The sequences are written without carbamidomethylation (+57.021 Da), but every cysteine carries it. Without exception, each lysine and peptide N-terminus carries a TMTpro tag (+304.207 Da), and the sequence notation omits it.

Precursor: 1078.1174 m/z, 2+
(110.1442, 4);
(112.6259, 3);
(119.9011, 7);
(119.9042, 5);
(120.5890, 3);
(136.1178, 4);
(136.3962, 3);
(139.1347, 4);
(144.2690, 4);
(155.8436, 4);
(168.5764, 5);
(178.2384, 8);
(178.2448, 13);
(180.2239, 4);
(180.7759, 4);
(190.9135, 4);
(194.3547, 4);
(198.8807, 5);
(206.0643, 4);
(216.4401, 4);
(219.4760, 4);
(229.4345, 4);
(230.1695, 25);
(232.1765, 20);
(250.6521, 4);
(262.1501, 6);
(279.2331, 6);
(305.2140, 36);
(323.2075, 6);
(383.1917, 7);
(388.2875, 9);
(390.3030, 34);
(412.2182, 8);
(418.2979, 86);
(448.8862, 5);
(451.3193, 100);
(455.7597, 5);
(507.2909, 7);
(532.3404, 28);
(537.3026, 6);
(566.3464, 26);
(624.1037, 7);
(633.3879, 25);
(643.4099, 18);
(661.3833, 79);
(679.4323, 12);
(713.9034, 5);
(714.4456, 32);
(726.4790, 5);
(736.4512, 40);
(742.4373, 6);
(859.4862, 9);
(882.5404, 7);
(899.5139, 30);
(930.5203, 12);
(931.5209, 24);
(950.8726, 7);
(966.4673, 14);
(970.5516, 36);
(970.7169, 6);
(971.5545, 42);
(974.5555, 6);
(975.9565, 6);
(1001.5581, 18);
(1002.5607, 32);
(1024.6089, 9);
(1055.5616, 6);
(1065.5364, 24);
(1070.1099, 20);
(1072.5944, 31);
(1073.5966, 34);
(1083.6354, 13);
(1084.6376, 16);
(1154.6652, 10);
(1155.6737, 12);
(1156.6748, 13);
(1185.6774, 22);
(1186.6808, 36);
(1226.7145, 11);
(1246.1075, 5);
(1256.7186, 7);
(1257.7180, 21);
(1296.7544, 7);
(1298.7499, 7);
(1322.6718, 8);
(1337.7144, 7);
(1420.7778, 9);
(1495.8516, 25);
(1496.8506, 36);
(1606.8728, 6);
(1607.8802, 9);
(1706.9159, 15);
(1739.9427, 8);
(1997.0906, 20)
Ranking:
* INEPTAAALAYGLDK | 50%
* INEPTAAAIAYGLDK | 50%
The I/L forms fit the peaks equally well.
Peak annotations (first sequence):
y1	451.3193
b1	418.2979
b3	661.3833
y6 iso1	971.5545
y4	736.4512
cleaved tag	305.2140
y6	970.5516
b8 iso1	1073.5966
a1	390.3030
b8	1072.5944
y5	899.5139
b2	532.3404
y2	566.3464
a3	633.3879
b9	1185.6774
b7	1001.5581
y7 iso1	1084.6376
y7	1083.6354
y8 iso2	1156.6748
b6	930.5203
y8 iso1	1155.6737
y3	679.4323
y8	1154.6652
b5	859.4862
y13-NH3 iso1	1607.8802
internal-PTAAA	412.2182
y10	1296.7544
b10	1256.7186
y13-NH3	1606.8728
b8-NH3	1055.5616

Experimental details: The biological material was derived from Homo sapiens. The sample: strain: GSC456; material: glioblastoma stem cells; health: glioblastoma; fraction: 04. Proteolysis: trypsin. The instrument in this experiment was Orbitrap Fusion Lumos; ions were fragmented by HCD.